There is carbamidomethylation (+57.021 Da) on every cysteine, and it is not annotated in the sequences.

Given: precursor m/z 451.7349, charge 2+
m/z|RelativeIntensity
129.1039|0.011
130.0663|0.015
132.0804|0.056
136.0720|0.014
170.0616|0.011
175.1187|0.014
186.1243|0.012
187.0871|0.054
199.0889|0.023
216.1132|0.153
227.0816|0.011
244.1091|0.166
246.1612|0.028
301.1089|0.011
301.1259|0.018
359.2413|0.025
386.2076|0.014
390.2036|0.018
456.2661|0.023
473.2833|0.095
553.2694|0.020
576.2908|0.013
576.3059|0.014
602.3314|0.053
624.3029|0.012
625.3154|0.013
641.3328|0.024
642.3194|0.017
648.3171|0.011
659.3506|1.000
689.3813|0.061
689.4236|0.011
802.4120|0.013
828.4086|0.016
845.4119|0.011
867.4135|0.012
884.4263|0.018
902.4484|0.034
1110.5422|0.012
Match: GWGENLAR
Conf.: very strong, 99%
Mods: none
Theoretical neutral mass: 901.4406 Da
Precursor error: +16.2 ppm
Matched intensity: 76%
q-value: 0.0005
Peak labels:
| m/z | ion |
|---|---|
| 175.1187 | y1 |
| 359.2413 | y3 |
| 473.2833 | y4 |
| 602.3314 | y5 |
| 659.3506 | y6 |
| 845.4119 | y7 |
| 244.1091 | b2 |
| 301.1259 | b3 |
| 641.3328 | y6-H2O |
| 642.3194 | y6-NH3 |
| 828.4086 | y7-NH3 |
| 216.1132 | a2 |
| 902.4484 | precursor |

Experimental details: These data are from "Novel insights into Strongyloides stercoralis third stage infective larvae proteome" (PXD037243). The sample was taken from Strongyloides stercoralis. Sample details: material: infective third-stage larvae (iL3); time: 3 days agar plate culture; extract: RapiGest SF in TEAB lysate, tryptic digest. The proteins had been digested by trypsin. MS used: TripleTOF 5600.